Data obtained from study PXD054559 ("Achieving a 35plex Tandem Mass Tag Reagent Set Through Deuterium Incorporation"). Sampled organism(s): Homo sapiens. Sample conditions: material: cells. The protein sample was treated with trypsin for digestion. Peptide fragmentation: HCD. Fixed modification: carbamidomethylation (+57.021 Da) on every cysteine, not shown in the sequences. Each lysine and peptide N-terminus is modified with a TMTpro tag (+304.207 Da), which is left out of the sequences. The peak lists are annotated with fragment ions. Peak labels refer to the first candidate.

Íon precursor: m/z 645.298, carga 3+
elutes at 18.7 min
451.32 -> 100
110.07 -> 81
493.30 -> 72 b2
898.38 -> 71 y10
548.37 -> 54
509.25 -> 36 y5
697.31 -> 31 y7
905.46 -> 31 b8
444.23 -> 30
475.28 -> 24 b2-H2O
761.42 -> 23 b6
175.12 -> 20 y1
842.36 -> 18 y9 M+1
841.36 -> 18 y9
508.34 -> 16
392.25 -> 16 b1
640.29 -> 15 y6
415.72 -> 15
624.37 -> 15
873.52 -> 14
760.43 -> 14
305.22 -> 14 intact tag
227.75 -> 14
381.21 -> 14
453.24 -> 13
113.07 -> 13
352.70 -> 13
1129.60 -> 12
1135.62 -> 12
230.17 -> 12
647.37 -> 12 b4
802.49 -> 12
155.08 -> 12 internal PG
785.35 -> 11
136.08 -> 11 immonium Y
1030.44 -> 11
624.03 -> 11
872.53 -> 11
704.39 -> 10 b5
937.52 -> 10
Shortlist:
#1 STPGGGSGMGGSGMGGYGR (confidence 99%)
Modifications: only the fixed ones; Explained intensity: 46%; Bonds covered: 12 of 18; Organism: Homo sapiens; Cleavage: one end was not made by the enzyme